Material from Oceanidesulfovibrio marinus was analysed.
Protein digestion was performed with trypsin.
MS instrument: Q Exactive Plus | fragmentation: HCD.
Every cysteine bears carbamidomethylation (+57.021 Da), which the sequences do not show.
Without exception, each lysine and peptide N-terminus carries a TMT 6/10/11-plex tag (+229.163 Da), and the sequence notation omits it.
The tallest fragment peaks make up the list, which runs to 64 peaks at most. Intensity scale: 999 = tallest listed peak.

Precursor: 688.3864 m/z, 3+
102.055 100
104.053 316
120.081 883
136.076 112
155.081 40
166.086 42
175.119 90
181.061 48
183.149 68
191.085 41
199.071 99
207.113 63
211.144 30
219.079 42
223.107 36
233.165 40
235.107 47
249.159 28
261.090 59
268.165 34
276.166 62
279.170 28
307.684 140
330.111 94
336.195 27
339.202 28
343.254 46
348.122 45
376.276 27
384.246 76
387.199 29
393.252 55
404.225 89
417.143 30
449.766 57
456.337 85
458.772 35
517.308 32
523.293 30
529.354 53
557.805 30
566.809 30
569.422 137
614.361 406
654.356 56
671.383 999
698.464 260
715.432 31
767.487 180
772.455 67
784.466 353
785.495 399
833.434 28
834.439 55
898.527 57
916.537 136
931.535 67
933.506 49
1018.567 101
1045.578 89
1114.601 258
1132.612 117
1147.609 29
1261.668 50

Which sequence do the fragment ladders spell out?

The precursor m/z of 688.3864 at charge 3+ translates to a neutral mass of 2062.137 Da.

Series: y; read from: C-terminus; start: water plus a proton (19.018):
y1 175.119: +156.101 = R
y2 276.166: +101.047 = T
y3 404.225: +128.059 = Q
y4 517.308: +113.083 = L/I
y5 614.361: +97.053 = P
y6 671.383: +57.022 = G
y7 784.466: +113.083 = L/I
y8 931.535: +147.069 = F
y9 1018.567: +87.032 = S
y10 1147.609: +129.042 = E
From the final y ion to the whole peptide (MH+): 915.54 = a stretch that the mass alone does not identify

b series (read from the N-terminus; start 1.007, a proton):
b1 343.254: +342.247 = L/I with the terminal +229.16
b2 456.337: +113.083 = L/I
b3 569.422: +113.085 = L/I
b4 698.464: +129.042 = E
b5 785.495: +87.031 = S
b6 916.537: +131.042 = M
b7 1045.578: +129.041 = E
b8 1132.612: +87.034 = S

Record: peptide LLLESMESFLGPIQTR, matched; mass 2062.134 Da, calculated. Telling L from I takes more than these masses.

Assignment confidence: 99%
Assigned peaks:
* 102.06 = immonium E
* 104.05 = immonium M
* 120.08 = immonium F
* 155.08 = int. GP
* 175.12 = y1
* 183.15 = int. PI-CO
* 191.09 = int. SM-CO
* 207.11 = int. SF-CO
* 211.14 = int. PI
* 219.08 = int. SM
* 235.11 = int. SF
* 261.09 = int. ME
* 268.17 = int. LGP
* 276.17 = y2
* 307.68 = y5(2+)
* 330.11 = int. ESM-H2O
* 336.20 = y6(2+)
* 339.20 = int. PIQ
* 343.25 = b1
* 348.12 = int. ESM
* 387.20 = y3-NH3
* 404.23 = y3
* 456.34 = b2
* 517.31 = y4
* 569.42 = b3
* 614.36 = y5
* 654.36 = y6-NH3
* 671.38 = y6
* 698.46 = b4
* 767.49 = b5-H2O
* 784.47 = y7
* 785.50 = b5
* 898.53 = b6-H2O
* 916.54 = b6
* 931.54 = y8
* 1018.57 = y9
* 1045.58 = b7
* 1114.60 = b8-H2O
* 1132.61 = b8
* 1147.61 = y10
* 1261.67 = b9-H2O